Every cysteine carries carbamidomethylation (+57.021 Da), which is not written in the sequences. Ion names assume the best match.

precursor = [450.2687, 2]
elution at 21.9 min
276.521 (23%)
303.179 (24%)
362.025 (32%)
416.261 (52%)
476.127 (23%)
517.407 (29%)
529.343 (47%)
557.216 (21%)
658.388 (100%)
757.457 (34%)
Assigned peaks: 303.179 y2; 416.261 y3; 529.343 y4; 658.388 y5
Assignment: LQELIQR
Posterior probability: 30%
Not ruled out: IQELLQR (30%); LQELLQR (30%)
Measured neutral mass: 898.523 Da

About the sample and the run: This one is from Nicotiana benthamiana. Sample details: material: leaf; treatment: biotin labelling; extract: streptavidin enrichment of biotinylated proteins. Peptides were produced with trypsin as the protease. The instrument in this experiment was Q Exactive; ions were fragmented by HCD.